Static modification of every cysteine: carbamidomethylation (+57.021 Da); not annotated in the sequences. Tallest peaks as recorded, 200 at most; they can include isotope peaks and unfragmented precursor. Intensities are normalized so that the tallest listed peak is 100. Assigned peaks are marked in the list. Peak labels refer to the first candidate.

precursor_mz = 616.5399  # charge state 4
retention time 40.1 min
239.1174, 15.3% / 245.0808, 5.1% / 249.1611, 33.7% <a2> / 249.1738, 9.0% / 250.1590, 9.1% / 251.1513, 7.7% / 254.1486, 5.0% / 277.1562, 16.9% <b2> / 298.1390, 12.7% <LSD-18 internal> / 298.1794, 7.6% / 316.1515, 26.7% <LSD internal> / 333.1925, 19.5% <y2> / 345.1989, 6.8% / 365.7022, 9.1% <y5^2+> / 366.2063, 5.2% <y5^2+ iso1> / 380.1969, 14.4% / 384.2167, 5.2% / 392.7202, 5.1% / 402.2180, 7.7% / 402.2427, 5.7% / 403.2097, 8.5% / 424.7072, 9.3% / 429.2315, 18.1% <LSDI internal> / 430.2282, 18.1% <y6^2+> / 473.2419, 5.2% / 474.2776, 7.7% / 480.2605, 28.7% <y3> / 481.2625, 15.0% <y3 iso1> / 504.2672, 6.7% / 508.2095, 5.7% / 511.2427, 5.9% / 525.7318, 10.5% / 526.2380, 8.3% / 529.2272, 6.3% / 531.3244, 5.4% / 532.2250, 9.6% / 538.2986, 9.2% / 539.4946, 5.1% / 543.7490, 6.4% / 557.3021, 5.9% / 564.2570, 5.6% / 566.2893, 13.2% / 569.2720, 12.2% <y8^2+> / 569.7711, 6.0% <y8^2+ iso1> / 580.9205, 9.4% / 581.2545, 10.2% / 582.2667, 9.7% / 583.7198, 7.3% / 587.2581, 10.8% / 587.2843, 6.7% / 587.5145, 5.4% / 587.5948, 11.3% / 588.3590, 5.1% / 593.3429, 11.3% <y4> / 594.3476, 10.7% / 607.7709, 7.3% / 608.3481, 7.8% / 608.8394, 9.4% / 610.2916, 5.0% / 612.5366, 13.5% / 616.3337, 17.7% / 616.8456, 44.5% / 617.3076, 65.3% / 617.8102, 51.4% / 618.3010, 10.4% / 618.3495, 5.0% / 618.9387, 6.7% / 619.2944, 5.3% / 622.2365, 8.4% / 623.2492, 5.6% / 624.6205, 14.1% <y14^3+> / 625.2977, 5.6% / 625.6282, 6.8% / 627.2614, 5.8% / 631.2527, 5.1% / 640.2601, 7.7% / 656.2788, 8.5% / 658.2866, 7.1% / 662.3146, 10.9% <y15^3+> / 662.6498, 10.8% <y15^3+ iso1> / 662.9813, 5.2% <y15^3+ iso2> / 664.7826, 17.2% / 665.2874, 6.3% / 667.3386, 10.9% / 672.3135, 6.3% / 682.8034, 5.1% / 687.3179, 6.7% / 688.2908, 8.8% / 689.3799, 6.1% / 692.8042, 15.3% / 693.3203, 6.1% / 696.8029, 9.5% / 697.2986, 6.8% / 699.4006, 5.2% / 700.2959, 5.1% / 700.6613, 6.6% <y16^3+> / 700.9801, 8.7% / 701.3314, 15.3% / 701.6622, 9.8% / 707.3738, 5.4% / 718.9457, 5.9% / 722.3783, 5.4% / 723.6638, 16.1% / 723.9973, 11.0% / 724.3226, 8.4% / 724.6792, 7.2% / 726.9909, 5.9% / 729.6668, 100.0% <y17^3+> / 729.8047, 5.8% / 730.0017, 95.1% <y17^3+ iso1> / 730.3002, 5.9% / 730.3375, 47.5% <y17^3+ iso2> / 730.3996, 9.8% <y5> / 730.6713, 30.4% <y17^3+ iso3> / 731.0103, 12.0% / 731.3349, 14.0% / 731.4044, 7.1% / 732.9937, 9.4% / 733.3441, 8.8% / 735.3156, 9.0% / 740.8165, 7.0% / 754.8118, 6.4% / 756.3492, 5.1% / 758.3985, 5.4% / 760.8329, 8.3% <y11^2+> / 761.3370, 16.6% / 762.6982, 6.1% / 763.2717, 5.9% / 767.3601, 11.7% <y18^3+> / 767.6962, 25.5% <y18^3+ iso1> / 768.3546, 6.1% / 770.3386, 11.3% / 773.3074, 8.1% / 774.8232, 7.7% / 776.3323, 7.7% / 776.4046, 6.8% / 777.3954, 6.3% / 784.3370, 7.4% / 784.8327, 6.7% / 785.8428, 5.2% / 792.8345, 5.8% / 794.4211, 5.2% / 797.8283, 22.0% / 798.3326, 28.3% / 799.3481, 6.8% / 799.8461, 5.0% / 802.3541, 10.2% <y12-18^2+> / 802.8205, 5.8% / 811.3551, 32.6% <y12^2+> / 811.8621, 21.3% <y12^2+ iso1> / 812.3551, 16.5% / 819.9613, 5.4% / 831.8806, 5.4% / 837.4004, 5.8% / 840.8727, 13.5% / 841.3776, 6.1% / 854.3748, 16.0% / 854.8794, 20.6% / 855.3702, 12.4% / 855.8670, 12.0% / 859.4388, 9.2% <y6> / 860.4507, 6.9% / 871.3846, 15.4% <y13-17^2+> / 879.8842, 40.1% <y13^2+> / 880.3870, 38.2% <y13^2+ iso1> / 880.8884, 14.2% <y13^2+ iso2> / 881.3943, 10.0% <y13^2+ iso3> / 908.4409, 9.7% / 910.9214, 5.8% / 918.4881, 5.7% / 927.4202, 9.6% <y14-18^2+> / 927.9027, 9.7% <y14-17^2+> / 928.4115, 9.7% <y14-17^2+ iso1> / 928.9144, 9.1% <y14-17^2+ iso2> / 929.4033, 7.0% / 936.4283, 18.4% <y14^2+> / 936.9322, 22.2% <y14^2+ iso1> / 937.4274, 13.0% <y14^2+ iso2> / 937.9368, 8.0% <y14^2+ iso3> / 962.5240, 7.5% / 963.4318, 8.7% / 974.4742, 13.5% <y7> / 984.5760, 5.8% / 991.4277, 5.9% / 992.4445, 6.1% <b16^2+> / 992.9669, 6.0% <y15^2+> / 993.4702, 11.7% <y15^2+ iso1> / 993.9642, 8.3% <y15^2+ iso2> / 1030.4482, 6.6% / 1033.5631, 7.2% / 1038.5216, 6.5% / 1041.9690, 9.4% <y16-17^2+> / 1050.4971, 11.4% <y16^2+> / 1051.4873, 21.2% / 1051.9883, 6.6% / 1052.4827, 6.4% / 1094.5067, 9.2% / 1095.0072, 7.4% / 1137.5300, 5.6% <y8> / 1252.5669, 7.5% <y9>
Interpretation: YLSDILHTHMDYDEHLFWK - 99%
Bond coverage: 16 of 18; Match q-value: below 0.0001

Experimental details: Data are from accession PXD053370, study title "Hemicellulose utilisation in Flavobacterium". The analysed material came from Flavobacterium sp. F52. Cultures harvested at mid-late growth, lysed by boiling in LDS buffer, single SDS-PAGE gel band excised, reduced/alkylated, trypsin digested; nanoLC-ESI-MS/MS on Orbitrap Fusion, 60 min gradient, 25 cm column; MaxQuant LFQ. Sample details: strain: DSM2064 (UW101); material: whole cells; medium: minimal A medium with xyloglucan. The peptides result from digestion with trypsin. Mass spectrometer used: Orbitrap Fusion.